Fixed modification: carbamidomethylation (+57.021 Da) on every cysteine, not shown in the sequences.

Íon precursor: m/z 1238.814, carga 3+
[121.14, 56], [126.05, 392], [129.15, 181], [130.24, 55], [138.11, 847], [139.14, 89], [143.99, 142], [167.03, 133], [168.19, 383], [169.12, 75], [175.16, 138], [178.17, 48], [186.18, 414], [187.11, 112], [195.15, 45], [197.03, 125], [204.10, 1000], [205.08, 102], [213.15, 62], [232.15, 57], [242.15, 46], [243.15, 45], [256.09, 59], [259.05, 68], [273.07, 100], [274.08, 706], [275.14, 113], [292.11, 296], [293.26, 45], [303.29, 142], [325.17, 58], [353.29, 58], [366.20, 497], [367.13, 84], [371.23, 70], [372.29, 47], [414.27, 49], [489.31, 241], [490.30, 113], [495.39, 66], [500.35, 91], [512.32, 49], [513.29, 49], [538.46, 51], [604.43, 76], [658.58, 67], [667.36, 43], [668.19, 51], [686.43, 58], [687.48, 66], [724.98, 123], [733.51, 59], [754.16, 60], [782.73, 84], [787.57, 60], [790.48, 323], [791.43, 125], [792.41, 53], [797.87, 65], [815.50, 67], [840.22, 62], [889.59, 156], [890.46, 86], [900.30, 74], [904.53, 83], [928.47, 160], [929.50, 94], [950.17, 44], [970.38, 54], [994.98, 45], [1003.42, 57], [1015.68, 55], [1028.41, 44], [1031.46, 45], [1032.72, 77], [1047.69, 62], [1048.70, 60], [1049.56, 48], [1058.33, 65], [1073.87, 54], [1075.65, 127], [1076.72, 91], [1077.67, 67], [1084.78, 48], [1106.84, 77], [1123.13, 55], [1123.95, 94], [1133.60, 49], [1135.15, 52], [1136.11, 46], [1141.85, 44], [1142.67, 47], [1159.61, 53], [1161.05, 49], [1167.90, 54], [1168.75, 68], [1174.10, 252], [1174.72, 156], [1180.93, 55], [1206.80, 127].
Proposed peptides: {"KLEEGEEISGS(ph)DISGS(ph)EEDDDEEGEVGEDGEKR": 0.40, "KLEEGEEISGS(ph)DIS(ph)GSEEDDDEEGEVGEDGEKR": 0.20, "KLEEGEEISGSDIS(ph)GS(ph)EEDDDEEGEVGEDGEKR": 0.15, "KLEEGEEIS(ph)GSDISGS(ph)EEDDDEEGEVGEDGEKR": 0.10}
From protein: Kinesin-like protein KIF3A (KIF3A, Q9Y496)
Interpreted peaks (best match): 186.18 = b3(2+) | 790.48 = y7 | 489.31 = y4 | 928.47 = b8 | 889.59 = y8 | 303.29 = y2 | 175.16 = y1 | 1075.65 = y10 or y20-H3PO4(2+) | 791.43 = y7+i | 724.98 = y13(2+) | 929.50 = b8+i | 500.35 = b4 | 890.46 = y8+i | 904.53 = y16(2+) | 604.43 = y5 | 371.23 = b3 | 815.50 = b7 | 733.51 = y6 | 353.29 = b3-H2O | 686.43 = b6 | 1003.42 = y18-H3PO4(2+) | 1015.68 = b9 | 414.27 = y3-H2O | 1142.67 = b21-H3PO4(2+)

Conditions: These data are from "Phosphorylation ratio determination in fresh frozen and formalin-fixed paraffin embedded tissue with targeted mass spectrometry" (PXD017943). The specimen is from Homo sapiens. Sample details: material: fresh frozen brain tissue; clinical group: normal brain. The spectra were recorded on Orbitrap Fusion Lumos. Expect fragment mass errors of up to 0.5 m/z.